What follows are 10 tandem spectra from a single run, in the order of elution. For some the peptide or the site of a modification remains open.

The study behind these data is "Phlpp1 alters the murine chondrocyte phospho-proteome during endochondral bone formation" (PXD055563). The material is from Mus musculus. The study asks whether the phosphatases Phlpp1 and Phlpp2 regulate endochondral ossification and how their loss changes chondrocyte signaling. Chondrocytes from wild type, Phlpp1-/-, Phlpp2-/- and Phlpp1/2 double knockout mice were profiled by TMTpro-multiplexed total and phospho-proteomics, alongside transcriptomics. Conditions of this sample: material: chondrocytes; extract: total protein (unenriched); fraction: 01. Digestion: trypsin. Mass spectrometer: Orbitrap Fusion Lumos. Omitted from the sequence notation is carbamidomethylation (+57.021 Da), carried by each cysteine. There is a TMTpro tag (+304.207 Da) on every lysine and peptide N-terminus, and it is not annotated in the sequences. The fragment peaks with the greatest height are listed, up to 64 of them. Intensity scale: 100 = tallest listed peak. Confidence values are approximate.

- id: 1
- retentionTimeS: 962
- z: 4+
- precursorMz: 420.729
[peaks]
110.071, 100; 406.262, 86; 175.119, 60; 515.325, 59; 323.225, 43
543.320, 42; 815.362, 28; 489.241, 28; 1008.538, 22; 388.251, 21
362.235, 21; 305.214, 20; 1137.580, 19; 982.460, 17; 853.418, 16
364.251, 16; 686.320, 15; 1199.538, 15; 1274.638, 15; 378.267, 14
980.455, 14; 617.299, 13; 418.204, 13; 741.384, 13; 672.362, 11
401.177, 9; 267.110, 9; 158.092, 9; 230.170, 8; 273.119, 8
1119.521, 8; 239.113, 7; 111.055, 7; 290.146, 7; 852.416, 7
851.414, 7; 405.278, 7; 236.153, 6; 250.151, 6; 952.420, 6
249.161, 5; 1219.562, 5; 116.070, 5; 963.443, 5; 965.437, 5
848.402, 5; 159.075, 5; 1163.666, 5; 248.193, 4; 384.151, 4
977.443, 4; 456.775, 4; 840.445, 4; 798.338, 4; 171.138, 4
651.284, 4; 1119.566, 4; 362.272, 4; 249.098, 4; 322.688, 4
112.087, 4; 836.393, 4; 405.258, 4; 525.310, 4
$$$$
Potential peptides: not identified

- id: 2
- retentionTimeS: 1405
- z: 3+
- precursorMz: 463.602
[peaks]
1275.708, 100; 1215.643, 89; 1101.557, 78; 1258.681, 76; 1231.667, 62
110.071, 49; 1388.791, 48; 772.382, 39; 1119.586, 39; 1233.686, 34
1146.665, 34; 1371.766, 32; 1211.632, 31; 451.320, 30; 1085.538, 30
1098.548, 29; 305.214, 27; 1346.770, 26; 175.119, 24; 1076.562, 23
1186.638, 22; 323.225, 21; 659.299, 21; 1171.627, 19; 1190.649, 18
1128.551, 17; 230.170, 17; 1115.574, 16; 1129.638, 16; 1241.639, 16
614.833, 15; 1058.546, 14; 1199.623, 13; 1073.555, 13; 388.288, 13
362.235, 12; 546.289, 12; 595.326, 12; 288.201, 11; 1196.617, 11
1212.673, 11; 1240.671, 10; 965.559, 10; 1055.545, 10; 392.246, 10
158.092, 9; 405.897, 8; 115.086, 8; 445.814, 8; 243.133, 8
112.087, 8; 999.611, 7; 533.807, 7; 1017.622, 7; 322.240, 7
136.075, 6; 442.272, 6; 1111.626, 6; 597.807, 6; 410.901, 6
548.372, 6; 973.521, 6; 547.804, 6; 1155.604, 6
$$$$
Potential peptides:
1) RRPEREEL - 65%
2) something unlisted - 35%
Marked peaks: 546.29 y4, 772.38 y6 +PE, 999.61 b5, 243.13 y2-H2O, 1111.63 b6-NH3, 1240.67 b7-NH3, 1388.79 precursor, 112.09 imm. R-NH3, 305.21 intact tag

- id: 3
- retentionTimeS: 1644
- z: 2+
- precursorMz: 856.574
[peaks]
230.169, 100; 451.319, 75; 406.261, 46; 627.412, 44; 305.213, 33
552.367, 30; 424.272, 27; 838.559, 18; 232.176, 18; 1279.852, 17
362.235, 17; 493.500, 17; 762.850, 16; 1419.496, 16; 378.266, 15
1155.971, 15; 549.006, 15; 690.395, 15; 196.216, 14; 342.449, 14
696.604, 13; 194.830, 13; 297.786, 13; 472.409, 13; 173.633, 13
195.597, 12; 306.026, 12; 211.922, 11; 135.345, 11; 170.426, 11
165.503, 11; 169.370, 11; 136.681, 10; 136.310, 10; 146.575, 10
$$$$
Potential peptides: unidentified

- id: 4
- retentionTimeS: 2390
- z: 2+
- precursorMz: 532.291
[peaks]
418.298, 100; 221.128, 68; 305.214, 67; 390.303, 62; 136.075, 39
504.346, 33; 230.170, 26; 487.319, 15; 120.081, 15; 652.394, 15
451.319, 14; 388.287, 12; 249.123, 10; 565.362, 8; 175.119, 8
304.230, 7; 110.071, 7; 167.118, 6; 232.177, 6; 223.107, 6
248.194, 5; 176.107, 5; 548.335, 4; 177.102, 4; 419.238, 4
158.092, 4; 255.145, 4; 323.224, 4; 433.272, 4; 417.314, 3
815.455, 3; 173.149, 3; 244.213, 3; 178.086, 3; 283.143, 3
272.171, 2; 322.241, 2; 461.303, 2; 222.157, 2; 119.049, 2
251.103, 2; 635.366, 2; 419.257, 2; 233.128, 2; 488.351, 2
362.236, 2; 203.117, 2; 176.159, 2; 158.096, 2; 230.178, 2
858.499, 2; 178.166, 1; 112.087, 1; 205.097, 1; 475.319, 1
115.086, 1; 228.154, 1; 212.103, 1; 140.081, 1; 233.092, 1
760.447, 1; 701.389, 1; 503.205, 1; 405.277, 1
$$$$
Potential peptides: no peptide assigned

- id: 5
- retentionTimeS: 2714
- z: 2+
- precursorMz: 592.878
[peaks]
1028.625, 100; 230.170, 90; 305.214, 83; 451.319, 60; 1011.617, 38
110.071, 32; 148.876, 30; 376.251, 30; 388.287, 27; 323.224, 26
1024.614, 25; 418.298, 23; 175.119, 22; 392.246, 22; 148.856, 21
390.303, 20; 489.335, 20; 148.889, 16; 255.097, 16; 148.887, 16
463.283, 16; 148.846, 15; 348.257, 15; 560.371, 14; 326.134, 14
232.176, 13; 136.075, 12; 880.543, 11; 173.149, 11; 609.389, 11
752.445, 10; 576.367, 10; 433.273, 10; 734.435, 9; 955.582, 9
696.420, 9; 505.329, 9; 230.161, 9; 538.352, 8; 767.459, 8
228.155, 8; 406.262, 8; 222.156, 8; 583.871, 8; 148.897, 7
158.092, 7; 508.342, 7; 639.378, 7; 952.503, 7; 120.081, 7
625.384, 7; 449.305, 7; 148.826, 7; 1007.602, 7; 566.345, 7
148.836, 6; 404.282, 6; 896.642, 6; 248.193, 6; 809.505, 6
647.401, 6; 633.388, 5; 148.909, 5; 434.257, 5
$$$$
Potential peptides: no confident match

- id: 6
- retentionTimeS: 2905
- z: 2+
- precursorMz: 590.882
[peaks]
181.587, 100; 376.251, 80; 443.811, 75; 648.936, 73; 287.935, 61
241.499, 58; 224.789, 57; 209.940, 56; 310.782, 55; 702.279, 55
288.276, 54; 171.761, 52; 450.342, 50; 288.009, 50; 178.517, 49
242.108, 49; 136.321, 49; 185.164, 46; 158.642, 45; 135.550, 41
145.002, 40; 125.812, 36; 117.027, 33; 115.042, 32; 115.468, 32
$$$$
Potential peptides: none found

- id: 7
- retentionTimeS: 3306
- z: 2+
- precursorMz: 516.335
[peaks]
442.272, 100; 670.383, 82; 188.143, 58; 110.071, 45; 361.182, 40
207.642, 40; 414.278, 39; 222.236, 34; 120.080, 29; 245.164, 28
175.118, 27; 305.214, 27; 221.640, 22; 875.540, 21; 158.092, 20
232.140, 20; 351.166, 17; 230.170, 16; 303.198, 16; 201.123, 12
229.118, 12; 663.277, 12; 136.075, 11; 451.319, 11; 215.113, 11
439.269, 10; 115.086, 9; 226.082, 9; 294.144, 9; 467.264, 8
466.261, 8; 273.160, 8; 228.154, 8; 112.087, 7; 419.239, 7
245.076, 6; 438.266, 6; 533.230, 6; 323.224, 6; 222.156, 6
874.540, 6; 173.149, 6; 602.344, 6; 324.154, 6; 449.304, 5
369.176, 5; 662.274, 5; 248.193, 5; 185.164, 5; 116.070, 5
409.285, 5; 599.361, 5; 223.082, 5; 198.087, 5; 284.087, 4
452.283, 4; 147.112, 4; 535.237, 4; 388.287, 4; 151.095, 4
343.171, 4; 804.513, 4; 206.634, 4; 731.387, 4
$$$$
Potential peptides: unassigned

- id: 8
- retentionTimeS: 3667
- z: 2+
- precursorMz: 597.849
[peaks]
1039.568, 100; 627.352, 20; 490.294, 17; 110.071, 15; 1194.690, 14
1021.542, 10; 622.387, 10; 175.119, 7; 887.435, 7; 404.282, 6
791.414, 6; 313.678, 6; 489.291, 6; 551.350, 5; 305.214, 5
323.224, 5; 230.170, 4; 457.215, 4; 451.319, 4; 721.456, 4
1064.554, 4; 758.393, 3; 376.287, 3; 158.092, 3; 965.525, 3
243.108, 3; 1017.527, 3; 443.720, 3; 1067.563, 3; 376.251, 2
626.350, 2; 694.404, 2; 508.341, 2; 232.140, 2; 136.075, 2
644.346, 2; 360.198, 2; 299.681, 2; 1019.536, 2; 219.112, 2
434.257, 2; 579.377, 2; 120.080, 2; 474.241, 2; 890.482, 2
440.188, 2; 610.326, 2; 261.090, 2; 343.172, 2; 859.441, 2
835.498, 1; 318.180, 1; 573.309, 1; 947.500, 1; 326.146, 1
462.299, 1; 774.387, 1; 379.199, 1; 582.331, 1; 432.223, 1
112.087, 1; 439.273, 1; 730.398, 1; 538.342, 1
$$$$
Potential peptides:
1) VGFLNANR - 35%
2) VFGLNANR - 5%
3) something unlisted - 60%
Marked peaks, assuming the first: 175.12 y1 +R, 360.20 y3 +AN, 474.24 y4 +N, 791.41 y7 +GFL, 404.28 b1 +V, 721.46 b4 +GFL, 835.50 b5 +N, 158.09 y1-NH3, 343.17 y3-NH3, 457.22 y4-NH3, 774.39 y7-NH3, 376.29 a1, 1194.69 precursor, 112.09 imm. R-NH3, 120.08 imm. F, 305.21 intact tag
Apparently also in the isolation window: ANHMEVLDAGK (3+, m/z 598.33): 451.32 y1, 490.29 b2, 508.34 y2, 579.38 y3, 627.35 b3, 694.40 y4, 758.39 b4, 887.44 b5

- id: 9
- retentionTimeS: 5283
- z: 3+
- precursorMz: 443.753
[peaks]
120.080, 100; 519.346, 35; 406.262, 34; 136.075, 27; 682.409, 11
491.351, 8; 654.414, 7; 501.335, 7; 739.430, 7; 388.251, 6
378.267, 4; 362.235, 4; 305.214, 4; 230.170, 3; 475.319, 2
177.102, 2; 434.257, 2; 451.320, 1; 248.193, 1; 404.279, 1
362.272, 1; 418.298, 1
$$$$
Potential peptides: unassigned

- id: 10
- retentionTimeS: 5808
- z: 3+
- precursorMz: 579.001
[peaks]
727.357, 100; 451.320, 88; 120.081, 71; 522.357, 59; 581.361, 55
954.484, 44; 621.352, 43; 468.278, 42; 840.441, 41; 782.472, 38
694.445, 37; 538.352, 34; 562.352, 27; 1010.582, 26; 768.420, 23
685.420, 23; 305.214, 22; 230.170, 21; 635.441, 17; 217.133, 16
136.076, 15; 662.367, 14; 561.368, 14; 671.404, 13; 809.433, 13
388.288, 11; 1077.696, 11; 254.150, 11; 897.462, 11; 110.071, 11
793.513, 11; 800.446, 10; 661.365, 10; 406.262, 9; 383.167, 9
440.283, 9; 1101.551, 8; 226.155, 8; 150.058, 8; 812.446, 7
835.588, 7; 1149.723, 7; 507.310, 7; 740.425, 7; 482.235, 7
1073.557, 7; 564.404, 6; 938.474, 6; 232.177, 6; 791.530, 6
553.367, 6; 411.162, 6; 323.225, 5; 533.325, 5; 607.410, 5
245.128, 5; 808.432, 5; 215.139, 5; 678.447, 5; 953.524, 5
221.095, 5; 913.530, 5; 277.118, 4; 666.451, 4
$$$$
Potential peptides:
1) YGSDIIPFSK - 90%
Modifications: only the fixed ones
Marked peaks: 451.32 y1 +K, 538.35 y2 +S, 685.42 y3 +F, 782.47 y4 +P, 468.28 b1 +Y, 727.36 b4 +GSD, 840.44 b5 +I, 953.52 b6 +I, 440.28 a1, 812.45 a5, 120.08 imm. F, 136.08 imm. Y, 305.21 intact tag